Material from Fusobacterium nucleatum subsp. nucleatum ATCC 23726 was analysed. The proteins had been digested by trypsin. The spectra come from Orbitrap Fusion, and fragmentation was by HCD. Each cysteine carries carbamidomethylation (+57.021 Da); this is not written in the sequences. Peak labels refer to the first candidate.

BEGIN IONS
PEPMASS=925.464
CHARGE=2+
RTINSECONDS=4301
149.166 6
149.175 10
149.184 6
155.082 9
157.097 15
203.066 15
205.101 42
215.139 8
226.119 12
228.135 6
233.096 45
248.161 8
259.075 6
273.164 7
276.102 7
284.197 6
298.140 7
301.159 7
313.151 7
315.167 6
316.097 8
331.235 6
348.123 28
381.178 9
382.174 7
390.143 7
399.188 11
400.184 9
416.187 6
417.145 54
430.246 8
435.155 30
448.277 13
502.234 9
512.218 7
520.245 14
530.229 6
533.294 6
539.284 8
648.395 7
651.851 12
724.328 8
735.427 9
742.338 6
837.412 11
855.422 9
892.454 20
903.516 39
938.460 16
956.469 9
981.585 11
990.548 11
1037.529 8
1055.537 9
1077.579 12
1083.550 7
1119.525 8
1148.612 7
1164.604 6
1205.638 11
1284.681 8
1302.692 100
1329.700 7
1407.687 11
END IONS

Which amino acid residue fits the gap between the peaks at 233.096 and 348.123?
gap=115.027; residue=aspartate (D); residue mass=115.027

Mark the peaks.
155.082 internal PG | 203.066 internal DS | 205.101 a2 | 215.139 internal IT | 226.119 internal PGA | 233.096 b2 | 248.161 y2 | 313.151 internal PGAS | 348.123 b3 | 400.184 internal PGASS | 417.145 b4-H2O | 435.155 b4 | 448.277 y4 | 530.229 b5-H2O | 648.395 y6 | 651.851 y14(2+) | 735.427 y7 | 903.516 y9 | 990.548 y10 | 1077.579 y11 | 1148.612 y12 | 1205.638 y13 | 1284.681 y14-H2O | 1302.692 y14

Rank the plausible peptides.
TMDSIPGASSPASSITVTK
Probability correct: 99%

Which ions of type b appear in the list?
b2, b3 and b4.